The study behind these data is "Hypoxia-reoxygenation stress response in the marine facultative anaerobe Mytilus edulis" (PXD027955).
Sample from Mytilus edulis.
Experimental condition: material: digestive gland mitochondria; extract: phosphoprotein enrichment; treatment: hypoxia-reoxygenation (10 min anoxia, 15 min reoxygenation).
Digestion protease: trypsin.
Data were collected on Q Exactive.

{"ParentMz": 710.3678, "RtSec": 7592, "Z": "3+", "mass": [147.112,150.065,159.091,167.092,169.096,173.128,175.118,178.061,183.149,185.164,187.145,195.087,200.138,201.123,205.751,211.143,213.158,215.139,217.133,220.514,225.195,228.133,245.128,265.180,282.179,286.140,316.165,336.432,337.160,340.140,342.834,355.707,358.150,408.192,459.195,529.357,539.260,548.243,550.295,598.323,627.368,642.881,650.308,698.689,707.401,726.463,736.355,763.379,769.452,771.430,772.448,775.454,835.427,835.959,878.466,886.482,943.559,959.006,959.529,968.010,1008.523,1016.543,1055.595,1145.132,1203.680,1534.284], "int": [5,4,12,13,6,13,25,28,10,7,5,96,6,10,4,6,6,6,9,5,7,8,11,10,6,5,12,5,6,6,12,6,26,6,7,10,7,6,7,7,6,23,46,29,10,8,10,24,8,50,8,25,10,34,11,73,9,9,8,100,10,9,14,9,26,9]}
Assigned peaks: y17++ 968.010, b2 195.087, y16++ 886.482, y14++ 771.430, y15++ 835.959, b3 358.150, y1 175.118, y11++ 642.881, y9-NH3 1055.595, a2 167.092, y4 529.357, y12++ 707.401, y4++ 265.180, y8 943.559, y17-H2O++ 959.006, b4 459.195, internal LV-CO 185.164, y5-NH3 627.368, b3-H2O 340.140, internal LV 213.158
Rank 1: GHYTEGAELVESVLDVVRR (confidence 0.99)
Calculated mass: 2128.0913 Da | Error: -4.6 ppm | Bond coverage: 9 of 18 | Measured neutral mass: 2128.082 Da | Order not shown by the fragments: G1-H2, G6-A7, L9-E11, S12-D15, V16-R18